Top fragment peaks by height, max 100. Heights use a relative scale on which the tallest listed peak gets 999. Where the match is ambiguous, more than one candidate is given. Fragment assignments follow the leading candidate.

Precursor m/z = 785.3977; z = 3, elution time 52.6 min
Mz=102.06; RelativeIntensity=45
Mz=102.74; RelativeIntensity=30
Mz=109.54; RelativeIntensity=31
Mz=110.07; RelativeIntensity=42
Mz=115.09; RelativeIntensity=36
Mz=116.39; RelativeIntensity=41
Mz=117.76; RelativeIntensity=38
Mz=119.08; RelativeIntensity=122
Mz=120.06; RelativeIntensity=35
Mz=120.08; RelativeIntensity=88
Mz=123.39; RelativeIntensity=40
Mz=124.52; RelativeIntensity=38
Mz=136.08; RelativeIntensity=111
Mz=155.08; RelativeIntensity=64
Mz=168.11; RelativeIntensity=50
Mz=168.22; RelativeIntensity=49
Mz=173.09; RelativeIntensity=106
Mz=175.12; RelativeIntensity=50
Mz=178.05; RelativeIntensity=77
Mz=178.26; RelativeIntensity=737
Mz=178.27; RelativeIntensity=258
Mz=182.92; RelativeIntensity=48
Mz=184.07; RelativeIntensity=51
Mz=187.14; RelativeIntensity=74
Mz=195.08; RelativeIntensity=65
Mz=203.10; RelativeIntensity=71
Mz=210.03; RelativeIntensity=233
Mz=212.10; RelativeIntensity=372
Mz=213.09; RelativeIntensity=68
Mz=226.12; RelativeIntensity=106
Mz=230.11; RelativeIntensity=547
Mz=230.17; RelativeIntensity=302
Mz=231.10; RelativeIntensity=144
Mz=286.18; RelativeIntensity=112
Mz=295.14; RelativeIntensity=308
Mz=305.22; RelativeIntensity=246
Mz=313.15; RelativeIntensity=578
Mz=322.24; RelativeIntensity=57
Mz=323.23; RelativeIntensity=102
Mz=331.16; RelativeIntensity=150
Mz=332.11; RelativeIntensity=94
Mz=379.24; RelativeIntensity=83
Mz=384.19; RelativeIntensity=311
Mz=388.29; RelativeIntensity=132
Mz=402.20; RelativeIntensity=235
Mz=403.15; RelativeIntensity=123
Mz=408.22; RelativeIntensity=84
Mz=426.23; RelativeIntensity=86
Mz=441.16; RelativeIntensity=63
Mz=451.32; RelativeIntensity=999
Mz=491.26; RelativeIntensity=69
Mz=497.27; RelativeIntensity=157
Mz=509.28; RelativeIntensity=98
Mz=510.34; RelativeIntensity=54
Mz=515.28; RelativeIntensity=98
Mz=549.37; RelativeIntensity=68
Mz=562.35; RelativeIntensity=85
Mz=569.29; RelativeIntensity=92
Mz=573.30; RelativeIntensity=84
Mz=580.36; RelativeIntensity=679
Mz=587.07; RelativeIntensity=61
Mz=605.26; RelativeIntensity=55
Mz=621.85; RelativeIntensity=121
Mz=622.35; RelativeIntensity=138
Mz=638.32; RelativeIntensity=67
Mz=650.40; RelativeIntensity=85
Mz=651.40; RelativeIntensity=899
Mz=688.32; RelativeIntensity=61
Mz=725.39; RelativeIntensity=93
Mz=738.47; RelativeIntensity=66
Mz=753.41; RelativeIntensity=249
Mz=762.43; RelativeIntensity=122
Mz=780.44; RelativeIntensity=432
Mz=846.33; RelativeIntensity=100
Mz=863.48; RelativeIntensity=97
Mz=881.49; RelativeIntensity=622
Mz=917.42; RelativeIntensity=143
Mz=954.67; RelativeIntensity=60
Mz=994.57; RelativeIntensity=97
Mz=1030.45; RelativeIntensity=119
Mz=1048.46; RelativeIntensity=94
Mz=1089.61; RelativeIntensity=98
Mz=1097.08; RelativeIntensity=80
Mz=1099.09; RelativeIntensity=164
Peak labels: 451.32 y1 +K(tmtpro), 580.36 y2 +E, 651.40 y3 +A, 780.44 y4 +E, 881.49 y5 +T, 994.57 y6 +L, 230.11 b2 +TQ, 331.16 b3 +T, 402.20 b4 +A, 515.28 b5 +I, 917.42 b9, 1048.46 b10 +M, 562.35 y2-18, 762.43 y4-18, 863.48 y5-18, 212.10 b2-18, 213.09 b2-17, 313.15 b3-18, 384.19 b4-18, 497.27 b5-18, 569.29 b6-17, 1030.45 b10-18, 155.08 internal TA-18, 173.09 internal TA, 203.10 internal TE-28, 231.10 internal TE, 286.18 internal TAI, 332.11 internal SED, 403.15 internal ASED, 426.23 internal PNTL, 102.06 imm(E), 305.22 whole tag
Peptide call: TQTAIASEDMPNTLTEAEK(tmtpro)
Conf.: secure, 99%
Also possible: none
Theoretical neutral mass: 2353.1644 Da | Matched intensity: 60% | Backbone bonds with an ion: 12 of 18 | Taxon: Mus musculus | Observed mass: 2353.171 Da

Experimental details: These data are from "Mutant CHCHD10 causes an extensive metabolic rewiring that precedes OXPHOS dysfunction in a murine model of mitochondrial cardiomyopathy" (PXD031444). Species: Mus musculus. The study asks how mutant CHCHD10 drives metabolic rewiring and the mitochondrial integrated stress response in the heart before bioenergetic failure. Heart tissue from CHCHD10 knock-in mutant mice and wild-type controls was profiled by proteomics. Sample details: material: heart. Proteins were proteolysed with trypsin. Fragmentation was carried out by HCD, with Orbitrap Fusion Lumos as the instrument.